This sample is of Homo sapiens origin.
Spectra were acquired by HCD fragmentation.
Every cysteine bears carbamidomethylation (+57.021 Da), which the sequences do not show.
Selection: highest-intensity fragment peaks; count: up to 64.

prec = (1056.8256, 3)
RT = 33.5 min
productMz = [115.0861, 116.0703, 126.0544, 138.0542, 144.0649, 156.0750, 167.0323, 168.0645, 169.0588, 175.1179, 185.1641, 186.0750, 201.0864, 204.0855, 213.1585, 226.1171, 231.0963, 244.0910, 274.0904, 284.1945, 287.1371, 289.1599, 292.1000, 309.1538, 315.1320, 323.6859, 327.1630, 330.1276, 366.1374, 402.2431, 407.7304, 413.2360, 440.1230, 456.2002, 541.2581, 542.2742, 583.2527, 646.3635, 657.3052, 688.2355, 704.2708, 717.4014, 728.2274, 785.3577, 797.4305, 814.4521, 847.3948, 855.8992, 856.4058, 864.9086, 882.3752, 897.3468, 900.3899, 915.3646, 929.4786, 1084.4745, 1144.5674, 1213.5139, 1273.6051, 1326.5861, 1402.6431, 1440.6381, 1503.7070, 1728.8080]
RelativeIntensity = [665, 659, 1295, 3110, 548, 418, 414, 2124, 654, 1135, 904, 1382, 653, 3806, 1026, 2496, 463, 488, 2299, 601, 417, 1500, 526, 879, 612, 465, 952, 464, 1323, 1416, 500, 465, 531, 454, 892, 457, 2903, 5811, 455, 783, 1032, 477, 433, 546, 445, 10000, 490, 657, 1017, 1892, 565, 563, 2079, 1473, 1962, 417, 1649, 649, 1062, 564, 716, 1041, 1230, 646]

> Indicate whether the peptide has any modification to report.
Modifications to report: none.

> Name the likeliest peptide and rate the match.
* LVAEEDQDPSELNPQTEESQDPAPFLNR [0.99]

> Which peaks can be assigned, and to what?
175.1179: y1, 185.1641: a2, 201.0864: int AE, 213.1585: b2, 226.1171: int PQ, 231.0963: int TE, 244.0910: int DQ, 284.1945: b3, 289.1599: y2, 309.1538: int PQT-H2O, 323.6859: y5 2+, 327.1630: int PQT, 330.1276: int AEE, 402.2431: y3, 407.7304: y7 2+, 413.2360: b4, 541.2581: int PSELN, 542.2742: b5, 646.3635: y5, 657.3052: b6, 717.4014: y6, 785.3577: b7, 797.4305: y7-NH3, 814.4521: y7, 855.8992: y15-H2O 2+, 856.4058: y15-H2O 2+ M+1, 864.9086: y15 2+, 882.3752: b8-H2O, 900.3899: b8, 929.4786: y8, 1084.4745: b10, 1144.5674: y10, 1213.5139: b11, 1273.6051: y11, 1326.5861: b12, 1402.6431: y12, 1440.6381: b13, 1503.7070: y13, 1728.8080: y15